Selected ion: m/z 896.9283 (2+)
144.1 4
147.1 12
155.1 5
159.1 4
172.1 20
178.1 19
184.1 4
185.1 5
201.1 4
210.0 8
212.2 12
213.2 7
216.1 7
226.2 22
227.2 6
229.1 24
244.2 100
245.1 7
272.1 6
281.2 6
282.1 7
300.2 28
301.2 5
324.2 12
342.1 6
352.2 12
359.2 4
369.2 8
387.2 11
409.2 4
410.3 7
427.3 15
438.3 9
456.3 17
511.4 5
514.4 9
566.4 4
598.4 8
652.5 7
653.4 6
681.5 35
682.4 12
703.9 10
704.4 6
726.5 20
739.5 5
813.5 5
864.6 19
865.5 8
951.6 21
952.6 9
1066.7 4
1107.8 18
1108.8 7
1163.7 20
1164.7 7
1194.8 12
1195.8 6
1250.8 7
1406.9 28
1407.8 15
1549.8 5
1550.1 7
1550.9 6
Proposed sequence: [Carbamidomethyl]-GGGASPDSPNSKPQPDPK [70%]
Measured neutral mass: 1791.842 Da
Annotated peaks: 147.1 (y1), 244.2 (y2), 456.3 (y4), 681.5 (y6), 1107.8 (y10), 1194.8 (y11), 1406.9 (y13), 703.9 (y13^2), 172.1 (b2), 229.1 (b3), 300.2 (b4), 387.2 (b5), 1549.8 (b16), 226.2 (y2-18), 342.1 (y3-17), 438.3 (y4-18), 566.4 (y5-18), 155.1 (b2-17), 212.2 (b3-17), 282.1 (b4-18), 369.2 (b5-18), 144.1 (a2), 201.1 (a3), 272.1 (a4), 682.4 (y6 isotope), 1108.8 (y10 isotope), 1195.8 (y11 isotope), 1407.8 (y13 isotope)

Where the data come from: Enzyme: trypsin. Fragmentation was carried out by HCD. MS2 resolution: low (0.5 m/z tolerance).